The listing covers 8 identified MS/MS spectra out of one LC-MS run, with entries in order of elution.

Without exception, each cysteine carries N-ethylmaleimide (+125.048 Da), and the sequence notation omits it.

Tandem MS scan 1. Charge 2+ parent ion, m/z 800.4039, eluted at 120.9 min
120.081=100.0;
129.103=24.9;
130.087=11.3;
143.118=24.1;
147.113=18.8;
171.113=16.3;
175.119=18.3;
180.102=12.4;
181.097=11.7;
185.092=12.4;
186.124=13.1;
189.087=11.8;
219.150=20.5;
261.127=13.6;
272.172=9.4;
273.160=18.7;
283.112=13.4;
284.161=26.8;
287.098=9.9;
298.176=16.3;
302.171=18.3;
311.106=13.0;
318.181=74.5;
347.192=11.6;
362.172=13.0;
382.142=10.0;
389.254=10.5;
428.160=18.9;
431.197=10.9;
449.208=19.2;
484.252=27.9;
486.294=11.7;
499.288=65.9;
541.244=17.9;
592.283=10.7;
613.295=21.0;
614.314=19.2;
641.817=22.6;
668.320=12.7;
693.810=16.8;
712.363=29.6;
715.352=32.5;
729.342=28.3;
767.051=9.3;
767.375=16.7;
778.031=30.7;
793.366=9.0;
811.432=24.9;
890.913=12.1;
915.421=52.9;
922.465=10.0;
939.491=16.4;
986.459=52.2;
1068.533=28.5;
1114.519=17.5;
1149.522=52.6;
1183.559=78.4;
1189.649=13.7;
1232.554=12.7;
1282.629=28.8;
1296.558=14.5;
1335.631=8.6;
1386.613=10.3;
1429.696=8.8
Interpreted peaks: 120.081 is imm(F) | 129.103 is y_1-H2O | 130.087 is y_1-NH3 | 143.118 is a_2 | 147.113 is y_1 | 171.113 is b_2 | 318.181 is b_3 | 347.192 is y_3 | 362.172 is internal FVD | 484.252 is y_4 | 592.283 is y_10^2 | 613.295 is y_5 | 641.817 is y_11^2 | 712.363 is y_6 | 715.352 is y_12^2 | 811.432 is y_7 | 922.465 is y_8-NH3 | 939.491 is y_8 | 1068.533 is y_9 | 1183.559 is y_10 | 1282.629 is y_11 | 1429.696 is y_12
Sequence: GLFVDEQVVEHAEK
Conf.: secure, 99%
Other possibilities: none close
Mods: none | Error: -0.5 ppm | Backbone bonds with an ion: 11 of 13 | Order not shown by the fragments: G1-L2, A12-E13
Likely also present: STIM[Oxidation]YAWDDPTGPK/2 at m/z 799.36, with 189.087 is b_2 | 302.171 is b_3 | 449.208 is b_4 | 499.288 is y_5 | 614.314 is y_6 | 729.342 is y_7 | 915.421 is y_8 | 986.459 is y_9 | 1149.522 is y_10 | 1296.558 is y_11

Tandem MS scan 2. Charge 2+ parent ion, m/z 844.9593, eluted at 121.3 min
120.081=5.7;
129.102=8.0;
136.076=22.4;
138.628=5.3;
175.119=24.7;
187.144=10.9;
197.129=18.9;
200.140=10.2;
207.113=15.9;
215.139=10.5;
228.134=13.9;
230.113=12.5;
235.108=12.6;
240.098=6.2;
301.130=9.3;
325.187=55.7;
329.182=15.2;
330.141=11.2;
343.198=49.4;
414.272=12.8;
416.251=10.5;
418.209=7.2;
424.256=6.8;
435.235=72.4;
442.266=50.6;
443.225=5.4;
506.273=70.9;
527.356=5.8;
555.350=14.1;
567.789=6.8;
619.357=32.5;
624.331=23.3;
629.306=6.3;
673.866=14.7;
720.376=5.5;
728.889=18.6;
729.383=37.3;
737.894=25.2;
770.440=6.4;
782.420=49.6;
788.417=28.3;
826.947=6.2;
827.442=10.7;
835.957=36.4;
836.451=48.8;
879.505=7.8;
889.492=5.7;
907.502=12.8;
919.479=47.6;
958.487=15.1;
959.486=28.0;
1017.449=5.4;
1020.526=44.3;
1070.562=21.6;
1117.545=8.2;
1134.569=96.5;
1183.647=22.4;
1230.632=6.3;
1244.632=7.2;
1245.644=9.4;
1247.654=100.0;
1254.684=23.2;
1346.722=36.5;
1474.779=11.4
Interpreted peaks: 136.076 is imm(Y) | 175.119 is y_1 | 187.144 is a_2 | 197.129 is b_2-H2O | 200.140 is internal QV-CO | 215.139 is b_2 | 228.134 is internal QV | 230.113 is internal TQ | 301.130 is internal HY | 325.187 is b_3-H2O | 329.182 is internal TQV | 343.198 is b_3 | 414.272 is a_4 | 418.209 is y_3-NH3 | 424.256 is b_4-H2O | 435.235 is y_3 | 442.266 is b_4 | 506.273 is y_4 | 527.356 is a_5 | 555.350 is b_5 | 567.789 is y_9^2 | 619.357 is y_5 | 624.331 is y_10^2 | 673.866 is y_11^2 | 728.889 is y_12-H2O^2 | 729.383 is y_12-NH3^2 | 737.894 is y_12^2 | 770.440 is b_7 | 782.420 is y_6 | 788.417 is y_13^2 | 835.957 is p-H2O^2 | 836.451 is p-NH3^2 | 879.505 is a_8 | 889.492 is b_8-H2O | 907.502 is b_8 | 919.479 is y_7 | 1020.526 is y_8 | 1070.562 is b_9 | 1117.545 is y_9-NH3 | 1134.569 is y_9 | 1183.647 is b_10 | 1230.632 is y_10-NH3 | 1247.654 is y_10 | 1254.684 is b_11 | 1346.722 is y_11 | 1474.779 is y_12
Sequence: LTQVLNTHYIAPYR
Conf.: secure, 99%
Other possibilities: none close
Mods: none | Error: -0.3 ppm | Backbone bonds with an ion: 12 of 13 | Protein: ATP-dependent helicase brm (brm, P25439) | Order not shown by the fragments: P12-Y13

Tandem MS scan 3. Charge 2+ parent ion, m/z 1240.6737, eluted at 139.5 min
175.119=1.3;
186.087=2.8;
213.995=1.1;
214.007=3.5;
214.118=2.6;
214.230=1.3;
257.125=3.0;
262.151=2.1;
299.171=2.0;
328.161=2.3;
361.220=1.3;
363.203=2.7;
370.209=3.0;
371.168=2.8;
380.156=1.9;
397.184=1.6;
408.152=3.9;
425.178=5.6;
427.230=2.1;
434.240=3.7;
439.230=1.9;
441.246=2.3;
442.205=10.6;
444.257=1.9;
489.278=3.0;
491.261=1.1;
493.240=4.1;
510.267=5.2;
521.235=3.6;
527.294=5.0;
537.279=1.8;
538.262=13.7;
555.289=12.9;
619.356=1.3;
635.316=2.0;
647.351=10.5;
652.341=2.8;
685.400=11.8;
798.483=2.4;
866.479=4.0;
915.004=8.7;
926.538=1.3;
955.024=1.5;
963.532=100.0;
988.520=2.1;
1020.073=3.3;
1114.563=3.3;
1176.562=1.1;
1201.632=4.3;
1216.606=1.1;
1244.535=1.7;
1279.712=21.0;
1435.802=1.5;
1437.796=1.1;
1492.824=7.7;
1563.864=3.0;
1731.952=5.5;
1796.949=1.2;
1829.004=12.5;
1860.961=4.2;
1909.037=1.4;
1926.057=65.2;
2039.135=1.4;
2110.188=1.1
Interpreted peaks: 175.119 is y_1 | 186.087 is b_2 | 214.118 is internal GGV | 257.125 is internal QQ | 262.151 is y_2 | 328.161 is internal AGQA | 361.220 is y_3 | 363.203 is internal PPPA | 370.209 is internal QQL | 371.168 is b_4 | 425.178 is b_5-NH3 | 434.240 is internal PPPAA | 442.205 is b_5 | 489.278 is y_5 | 491.261 is internal PPPAAG | 527.294 is a_6 | 537.279 is b_6-H2O | 538.262 is b_6-NH3 | 555.289 is b_6 | 635.316 is b_7-NH3 | 652.341 is b_7 | 685.400 is y_7 | 798.483 is y_8 | 866.479 is y_18^2 | 915.004 is y_19^2 | 926.538 is y_9 | 955.024 is y_20-NH3^2 | 963.532 is y_20^2 | 988.520 is b_11 | 1020.073 is y_21^2 | 1201.632 is b_14 | 1279.712 is y_12 | 1435.802 is y_14 | 1492.824 is y_15 | 1563.864 is y_16 | 1731.952 is y_18 | 1829.004 is y_19 | 1909.037 is y_20-NH3 | 1926.057 is y_20 | 2039.135 is y_21 | 2110.188 is y_22
Sequence: NAGQALPPPAAGGVPQQQLPVGAVSR
Conf.: secure, 99%
Other possibilities: none close
Mods: none | Error: +1.3 ppm | Backbone bonds with an ion: 17 of 25 | Protein: Ergic53, isoform A (ergic53, Q9V3A8) | Order not shown by the fragments: N1-A2, G3-Q4, P9-A10, G13-V14, P15-Q17, P20-V21, G22-A23

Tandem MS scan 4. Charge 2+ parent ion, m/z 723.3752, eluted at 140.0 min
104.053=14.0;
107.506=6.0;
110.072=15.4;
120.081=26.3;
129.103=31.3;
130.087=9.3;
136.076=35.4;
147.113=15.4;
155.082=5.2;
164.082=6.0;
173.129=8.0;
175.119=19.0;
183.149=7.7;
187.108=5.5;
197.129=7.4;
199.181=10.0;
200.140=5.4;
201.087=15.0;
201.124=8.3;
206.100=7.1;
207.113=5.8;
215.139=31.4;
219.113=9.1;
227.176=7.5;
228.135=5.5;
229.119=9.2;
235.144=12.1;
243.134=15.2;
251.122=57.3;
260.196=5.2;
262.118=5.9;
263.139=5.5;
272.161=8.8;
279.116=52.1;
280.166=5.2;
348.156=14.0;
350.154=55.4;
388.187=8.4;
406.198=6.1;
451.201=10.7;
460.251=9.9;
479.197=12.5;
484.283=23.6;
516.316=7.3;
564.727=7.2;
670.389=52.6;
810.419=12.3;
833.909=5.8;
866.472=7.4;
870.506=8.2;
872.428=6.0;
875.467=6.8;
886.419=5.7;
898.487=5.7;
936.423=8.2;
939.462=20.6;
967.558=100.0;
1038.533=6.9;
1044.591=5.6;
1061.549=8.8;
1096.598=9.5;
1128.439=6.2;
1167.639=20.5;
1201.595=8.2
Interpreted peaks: 104.053 is imm(M) | 120.081 is imm(F) | 129.103 is y_1-H2O | 130.087 is y_1-NH3 | 147.113 is y_1 | 200.140 is y_2-H2O | 201.087 is internal AE | 201.124 is y_2-NH3 | 219.113 is internal FA | 228.135 is internal IN | 251.122 is a_2 | 279.116 is b_2 | 348.156 is internal FAE | 350.154 is b_3 | 451.201 is a_4 | 460.251 is y_4 | 479.197 is b_4 | 484.283 is y_9^2 | 670.389 is y_6 | 870.506 is y_8 | 967.558 is y_9 | 1096.598 is y_10 | 1167.639 is y_11
Sequence: MFAEPSLPINQAK
Conf.: secure, 99%
Other possibilities: none close
Mods: none | Error: -1.8 ppm | Backbone bonds with an ion: 7 of 12 | Order not shown by the fragments: M1-F2, S6-L7, P8-I9, N10-A12

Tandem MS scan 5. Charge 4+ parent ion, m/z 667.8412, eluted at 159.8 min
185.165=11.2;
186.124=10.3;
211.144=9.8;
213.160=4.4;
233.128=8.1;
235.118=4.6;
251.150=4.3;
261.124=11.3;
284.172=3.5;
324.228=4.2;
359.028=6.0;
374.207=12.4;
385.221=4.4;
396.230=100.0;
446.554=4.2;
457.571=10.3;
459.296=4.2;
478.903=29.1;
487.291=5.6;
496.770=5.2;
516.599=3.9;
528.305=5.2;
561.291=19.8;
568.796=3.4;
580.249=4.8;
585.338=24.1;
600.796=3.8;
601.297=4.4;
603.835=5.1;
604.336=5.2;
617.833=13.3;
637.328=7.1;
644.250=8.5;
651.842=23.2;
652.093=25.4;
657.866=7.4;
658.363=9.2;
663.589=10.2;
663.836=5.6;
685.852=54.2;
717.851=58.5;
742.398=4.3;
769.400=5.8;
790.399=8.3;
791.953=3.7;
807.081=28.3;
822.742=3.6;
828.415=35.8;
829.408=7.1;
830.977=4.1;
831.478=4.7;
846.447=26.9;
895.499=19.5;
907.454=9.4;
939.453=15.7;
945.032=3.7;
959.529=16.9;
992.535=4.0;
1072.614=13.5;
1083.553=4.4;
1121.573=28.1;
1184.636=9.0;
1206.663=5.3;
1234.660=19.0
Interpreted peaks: 186.124 is b_2 | 211.144 is internal PL | 235.118 is internal PH | 374.207 is internal PLY | 396.230 is y_6^2 | 446.554 is y_10^3 | 478.903 is y_11^3 | 496.770 is b_8^2 | 516.599 is y_12^3 | 561.291 is b_9^2 | 568.796 is y_9-CH4SO^2 | 600.796 is y_9^2 | 601.297 is y_9^2 13C | 617.833 is b_10^2 | 644.250 is internal PHM[Oxidation]FD | 651.842 is p-CH4SO^4 | 652.093 is p-CH4SO^4 13C | 663.589 is p-NH3^4 | 663.836 is p-NH3^4 13C | 685.852 is y_11-CH4SO^2 | 717.851 is y_11^2 | 790.399 is y_18^3 | 828.415 is y_19^3 | 939.453 is b_15^2 | 992.535 is b_8 | 1121.573 is b_9 | 1206.663 is a_10 | 1234.660 is b_10
Sequence: GKNYRPLYEIPHM[Oxidation]FDAREFLR
Conf.: probable, 90%
Other possibilities: none close
Mods: oxidation on M13 | Error: -0.9 ppm | Backbone bonds with an ion: 8 of 20 | Protein: Staphylococcal nuclease domain-containing protein 1 (Tudor-SN, Q9W0S7) | Order not shown by the fragments: G1-K2, Y4-Y8, M13-D15, A16-R21

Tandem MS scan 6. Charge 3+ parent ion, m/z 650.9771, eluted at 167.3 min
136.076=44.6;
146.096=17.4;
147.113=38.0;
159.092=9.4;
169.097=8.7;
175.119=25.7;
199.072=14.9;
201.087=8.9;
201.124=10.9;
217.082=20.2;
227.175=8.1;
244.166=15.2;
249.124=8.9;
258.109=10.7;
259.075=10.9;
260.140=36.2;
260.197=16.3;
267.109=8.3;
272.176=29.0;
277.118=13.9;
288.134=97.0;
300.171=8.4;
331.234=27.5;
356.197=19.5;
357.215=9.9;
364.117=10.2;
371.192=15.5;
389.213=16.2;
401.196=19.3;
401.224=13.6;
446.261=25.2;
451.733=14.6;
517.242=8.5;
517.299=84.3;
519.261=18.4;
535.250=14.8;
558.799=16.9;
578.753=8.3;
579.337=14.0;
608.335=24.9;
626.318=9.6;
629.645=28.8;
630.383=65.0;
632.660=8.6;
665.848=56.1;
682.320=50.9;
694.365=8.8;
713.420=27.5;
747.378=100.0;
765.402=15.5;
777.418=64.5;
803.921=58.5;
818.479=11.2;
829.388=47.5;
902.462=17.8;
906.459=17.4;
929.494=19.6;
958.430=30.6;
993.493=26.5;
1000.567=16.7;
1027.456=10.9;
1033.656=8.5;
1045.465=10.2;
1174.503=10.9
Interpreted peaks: 136.076 is imm(Y) | 147.113 is y_1 | 199.072 is internal ES-H2O | 217.082 is internal ES | 249.124 is internal EF-CO | 258.109 is internal ADA | 260.197 is y_2 | 277.118 is internal EF | 331.234 is y_3 | 357.215 is y_7-CH4SO^2 | 364.117 is internal SEM[Oxidation] | 371.192 is internal IADA | 389.213 is y_7^2 | 446.261 is y_4 | 517.242 is b_5-H2O | 517.299 is y_5 | 535.250 is b_5 | 578.753 is b_10-H2O^2 | 629.645 is p-CH4SO^3 | 630.383 is y_6 | 682.320 is b_6 | 713.420 is y_7-CH4SO | 777.418 is y_7 | 829.388 is b_7 | 906.459 is y_8 | 929.494 is y_9-CH4SO | 958.430 is b_8 | 993.493 is y_9 | 1027.456 is b_9-H2O | 1045.465 is b_9 | 1174.503 is b_10
Sequence: GGYKEFFESEM[Oxidation]IADALK
Conf.: secure, 99%
Other possibilities: none close
Mods: oxidation on M11 | Error: +0.7 ppm | Backbone bonds with an ion: 12 of 16 | Order not shown by the fragments: G1-E5

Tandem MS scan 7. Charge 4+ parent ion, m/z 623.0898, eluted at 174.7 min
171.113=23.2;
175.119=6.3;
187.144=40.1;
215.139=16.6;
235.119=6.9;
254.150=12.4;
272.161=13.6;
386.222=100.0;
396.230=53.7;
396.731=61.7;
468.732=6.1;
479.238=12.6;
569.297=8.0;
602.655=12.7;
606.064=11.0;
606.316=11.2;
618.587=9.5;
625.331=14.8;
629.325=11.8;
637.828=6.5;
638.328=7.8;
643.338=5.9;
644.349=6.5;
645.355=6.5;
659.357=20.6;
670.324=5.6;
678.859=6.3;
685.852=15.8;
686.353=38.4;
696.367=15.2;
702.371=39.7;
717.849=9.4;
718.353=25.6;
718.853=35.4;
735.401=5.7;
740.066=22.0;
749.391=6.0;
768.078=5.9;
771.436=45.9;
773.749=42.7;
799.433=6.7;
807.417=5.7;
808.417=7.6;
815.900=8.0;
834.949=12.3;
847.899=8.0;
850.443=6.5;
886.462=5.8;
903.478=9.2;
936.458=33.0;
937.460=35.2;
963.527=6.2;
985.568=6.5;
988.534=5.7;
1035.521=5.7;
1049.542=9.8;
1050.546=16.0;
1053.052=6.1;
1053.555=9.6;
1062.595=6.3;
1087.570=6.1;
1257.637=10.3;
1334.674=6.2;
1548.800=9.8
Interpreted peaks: 171.113 is b_2 | 187.144 is internal IT-CO | 215.139 is internal IT | 254.150 is b_3-H2O | 272.161 is b_3 | 386.222 is y_6^2 | 602.655 is y_16^3 | 618.587 is p-H2O^4 | 625.331 is internal PREIE | 629.325 is y_11^2 | 659.357 is y_18^3 | 678.859 is y_12^2 | 702.371 is y_19^3 | 735.401 is y_13^2 | 740.066 is y_20^3 | 771.436 is y_6 | 773.749 is y_21^3 | 799.433 is y_14^2 | 834.949 is y_15^2 | 886.462 is y_7 | 903.478 is y_16^2 | 988.534 is y_18^2 | 1053.052 is y_19^2 | 1257.637 is y_11
Sequence: GITLEGLHAQLVGSNLDPREIEK
Conf.: secure, 99%
Other possibilities: none close
Mods: none | Error: +0.6 ppm | Backbone bonds with an ion: 12 of 22 | Order not shown by the fragments: G1-I2, G6-L7, G13-L16, P18-K23
Likely also present: NYRPLYEIPHM[Oxidation]FDAREFLR/4 at m/z 621.56, with 175.119 is y_1 | 644.349 is b_5 | 807.417 is b_6 | 936.458 is b_7 | 1049.542 is b_8 | 1053.555 is y_8

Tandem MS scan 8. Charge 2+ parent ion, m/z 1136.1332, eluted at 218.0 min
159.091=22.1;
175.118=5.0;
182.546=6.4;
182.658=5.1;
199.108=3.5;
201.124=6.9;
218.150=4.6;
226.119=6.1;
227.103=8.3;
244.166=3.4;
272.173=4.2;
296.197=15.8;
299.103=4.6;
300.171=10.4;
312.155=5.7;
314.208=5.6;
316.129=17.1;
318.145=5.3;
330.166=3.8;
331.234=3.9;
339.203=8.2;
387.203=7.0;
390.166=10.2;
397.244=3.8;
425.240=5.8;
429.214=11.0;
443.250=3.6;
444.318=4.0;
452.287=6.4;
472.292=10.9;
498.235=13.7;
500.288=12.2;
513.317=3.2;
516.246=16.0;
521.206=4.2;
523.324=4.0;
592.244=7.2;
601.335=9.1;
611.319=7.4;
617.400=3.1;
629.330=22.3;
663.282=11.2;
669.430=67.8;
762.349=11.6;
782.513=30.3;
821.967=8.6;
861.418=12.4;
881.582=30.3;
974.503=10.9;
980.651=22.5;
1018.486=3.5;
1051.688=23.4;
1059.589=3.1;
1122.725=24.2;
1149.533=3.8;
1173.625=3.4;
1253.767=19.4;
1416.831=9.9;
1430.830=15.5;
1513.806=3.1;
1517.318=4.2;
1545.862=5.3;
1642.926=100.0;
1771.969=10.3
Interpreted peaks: 159.091 is imm(W) | 199.108 is internal EP-CO | 201.124 is b_2 | 218.150 is y_2 | 226.119 is internal PQ | 227.103 is internal EP | 296.197 is b_3-H2O | 300.171 is internal LW | 314.208 is b_3 | 316.129 is internal WE | 331.234 is y_3 | 339.203 is internal LPQ | 387.203 is internal SLW | 390.166 is internal PEY | 429.214 is internal LWE | 444.318 is y_4 | 452.287 is internal LPQL | 472.292 is a_4 | 500.288 is b_4 | 516.246 is internal SLWE | 521.206 is internal PEYM | 523.324 is internal PQLLA | 592.244 is internal PEYMA | 601.335 is a_5 | 611.319 is b_5-H2O | 629.330 is b_5 | 663.282 is internal PEYMAA | 669.430 is y_6 | 782.513 is y_7 | 821.967 is y_15^2 | 881.582 is y_8 | 980.651 is y_9 | 1018.486 is b_8 | 1051.688 is y_10 | 1122.725 is y_11 | 1149.533 is b_9 | 1253.767 is y_12 | 1416.831 is y_13 | 1545.862 is y_14 | 1642.926 is y_15 | 1771.969 is y_16
Sequence: LSLWEPEYMAAVVLPQLLAK
Conf.: probable, 90%
Other possibilities: none close
Mods: none | Error: +5.9 ppm | Backbone bonds with an ion: 16 of 19 | Protein: Tubulin-specific chaperone D (Tbcd, Q9VQ78) | Order not shown by the fragments: L1-S2, P15-Q16, A19-K20

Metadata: The biological source of the sample is Drosophila melanogaster. Sample details: strain: S2R+; material: cells; genotype: control knockdown (lacZ dsRNA). The digest was prepared with trypsin. The mass spectrometer used was Q Exactive Plus, with HCD as the fragmentation method.